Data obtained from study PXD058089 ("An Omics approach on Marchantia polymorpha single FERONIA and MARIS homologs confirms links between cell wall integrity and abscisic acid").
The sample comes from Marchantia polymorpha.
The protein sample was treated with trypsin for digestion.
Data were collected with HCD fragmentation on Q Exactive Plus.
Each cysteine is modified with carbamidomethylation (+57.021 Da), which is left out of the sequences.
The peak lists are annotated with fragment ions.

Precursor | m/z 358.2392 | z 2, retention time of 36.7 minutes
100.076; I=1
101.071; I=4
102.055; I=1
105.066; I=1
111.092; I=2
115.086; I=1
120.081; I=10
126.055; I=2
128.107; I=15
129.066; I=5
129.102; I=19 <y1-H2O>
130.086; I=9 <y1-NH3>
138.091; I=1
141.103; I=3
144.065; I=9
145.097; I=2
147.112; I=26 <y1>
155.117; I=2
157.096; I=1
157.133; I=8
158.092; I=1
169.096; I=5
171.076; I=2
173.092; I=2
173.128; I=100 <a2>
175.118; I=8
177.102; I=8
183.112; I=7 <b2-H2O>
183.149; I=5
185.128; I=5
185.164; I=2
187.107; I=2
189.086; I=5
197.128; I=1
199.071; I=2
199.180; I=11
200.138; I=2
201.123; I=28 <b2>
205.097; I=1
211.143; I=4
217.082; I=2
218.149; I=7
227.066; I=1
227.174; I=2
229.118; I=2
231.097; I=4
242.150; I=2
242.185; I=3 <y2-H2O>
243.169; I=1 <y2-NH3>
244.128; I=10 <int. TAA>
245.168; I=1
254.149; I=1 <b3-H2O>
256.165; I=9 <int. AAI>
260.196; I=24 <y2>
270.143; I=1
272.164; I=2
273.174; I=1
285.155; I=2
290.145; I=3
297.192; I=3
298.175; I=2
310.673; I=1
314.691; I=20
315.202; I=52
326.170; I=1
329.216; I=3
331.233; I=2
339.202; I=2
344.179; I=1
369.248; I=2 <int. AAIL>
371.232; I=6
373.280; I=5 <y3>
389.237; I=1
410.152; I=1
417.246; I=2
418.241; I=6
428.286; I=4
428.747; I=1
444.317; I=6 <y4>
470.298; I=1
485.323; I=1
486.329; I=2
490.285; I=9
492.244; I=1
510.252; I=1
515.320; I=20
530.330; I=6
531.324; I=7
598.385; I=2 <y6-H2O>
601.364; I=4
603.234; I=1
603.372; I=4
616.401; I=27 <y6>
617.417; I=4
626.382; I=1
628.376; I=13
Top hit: VTAAILK (0.99)
Mass error: -0.2 ppm; Explained intensity: 44%; Bond coverage: 6 of 6; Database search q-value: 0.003; Precursor neutral mass: 714.464 Da; Residues the ladder does not order: none